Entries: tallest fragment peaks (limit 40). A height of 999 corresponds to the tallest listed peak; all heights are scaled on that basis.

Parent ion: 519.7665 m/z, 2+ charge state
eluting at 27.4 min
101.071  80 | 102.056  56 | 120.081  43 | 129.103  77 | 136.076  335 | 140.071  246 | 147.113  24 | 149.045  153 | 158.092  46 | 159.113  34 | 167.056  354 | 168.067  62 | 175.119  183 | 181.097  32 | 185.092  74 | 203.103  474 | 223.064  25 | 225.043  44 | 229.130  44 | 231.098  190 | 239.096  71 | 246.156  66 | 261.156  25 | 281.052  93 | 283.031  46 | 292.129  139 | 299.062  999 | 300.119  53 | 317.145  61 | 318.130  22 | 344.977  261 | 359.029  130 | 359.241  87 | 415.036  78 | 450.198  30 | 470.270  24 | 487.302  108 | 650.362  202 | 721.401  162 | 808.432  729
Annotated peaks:
175.119 y1 +R
246.156 y2 +A
359.241 y3 +I
487.302 y4 +Q
650.362 y5 +Y
721.401 y6 +A
808.432 y7 +S
231.098 b2 +TE
318.130 b3 +S
158.092 y1-NH3
229.130 y2-NH3
470.270 y4-NH3
300.119 b3-H2O
203.103 a2
292.129 int. YQ
450.198 int. SAYQ
101.071 Imm-Q
102.056 Imm-E
136.076 Imm-Y
Peptide call: TESAYQIAR, secure
Modifications: none
Calculated monoisotopic mass: 1037.5142 Da
Mass error: +4.1 ppm
Explained intensity: 51%
Bond coverage: 7 of 8
From protein: AAA+ ATPase domain-containing protein (HMPREF9195_01065, A0AA87TGP7)
Position in protein: 113-121

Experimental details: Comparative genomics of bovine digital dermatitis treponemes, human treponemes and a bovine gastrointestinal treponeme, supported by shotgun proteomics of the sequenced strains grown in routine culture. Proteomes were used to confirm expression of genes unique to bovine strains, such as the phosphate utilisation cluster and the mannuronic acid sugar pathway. The sample: material: cell pellet. Proteolysis was carried out with trypsin. Instrument | Q Exactive.